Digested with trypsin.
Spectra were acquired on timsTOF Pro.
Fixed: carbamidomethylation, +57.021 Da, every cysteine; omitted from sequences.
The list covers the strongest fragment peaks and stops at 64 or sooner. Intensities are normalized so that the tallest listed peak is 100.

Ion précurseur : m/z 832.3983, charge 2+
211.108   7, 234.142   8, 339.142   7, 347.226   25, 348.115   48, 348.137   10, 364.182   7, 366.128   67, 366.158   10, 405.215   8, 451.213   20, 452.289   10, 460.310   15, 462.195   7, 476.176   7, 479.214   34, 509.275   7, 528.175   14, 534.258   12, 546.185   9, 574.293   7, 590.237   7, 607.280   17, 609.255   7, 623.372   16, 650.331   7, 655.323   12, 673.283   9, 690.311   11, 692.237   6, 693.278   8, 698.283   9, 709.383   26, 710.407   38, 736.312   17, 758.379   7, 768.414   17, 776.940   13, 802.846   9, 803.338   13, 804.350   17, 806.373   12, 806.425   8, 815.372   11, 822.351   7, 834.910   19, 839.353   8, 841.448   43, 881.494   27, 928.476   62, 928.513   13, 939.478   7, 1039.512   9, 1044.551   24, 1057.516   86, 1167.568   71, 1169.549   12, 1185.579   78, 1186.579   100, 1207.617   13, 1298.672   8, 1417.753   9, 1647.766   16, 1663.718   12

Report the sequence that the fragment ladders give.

At charge 2+, a precursor m/z of 832.3983 gives a neutral mass of 1662.782 Da.

y series read C-terminus first; origin at water plus a proton (19.018):
y2 234.142: +215.124 = tentatively K + S, order unknown
y3 347.226: +113.084 = L/I
y4 460.310: +113.084 = L/I
y5 623.372: +163.062 = Y
y6 710.407: +87.035 = S
y7 841.448: +131.041 = M
y8 928.476: +87.028 = S
y9 1057.516: +129.040 = E
y10 1185.579: +128.063 = Q
y11 1298.672: +113.093 = L/I
From the final y ion to the whole peptide (MH+): 365.12 = a gap, not read here

The b series goes from the N-terminus, and its starting value is a proton (1.007):
b? 366.128: +365.121 = a gap, not read here
b? 479.214: +113.086 = L/I
b? 607.280: +128.066 = Q
b? 736.312: +129.032 = E

Combined: <gap 365.121>LQESMSYLL<gap 215.124>. These steps give only the mass of each gap. L = Leu or Ile.

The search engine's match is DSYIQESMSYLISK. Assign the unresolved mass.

DSY accounts for the 365.121 gap (calc. 365.122).
SK accounts for the 215.124 gap (calc. 215.127).
Calculated mass 1662.781 Da; observed 1662.782 Da.

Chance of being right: 0.99
Ion assignments:
234.142  y2
347.226  y3
348.115  b3-H2O
364.182  SYI internal
366.128  b3
460.310  y4
476.176  QESM internal
479.214  b4
590.237  b5-NH3
607.280  b5
623.372  y5
710.407  y6
736.312  b6
841.448  y7
928.476  y8
1039.512  y9-H2O
1057.516  y9
1167.568  y10-H2O
1185.579  y10
1186.579  y10 13C
1298.672  y11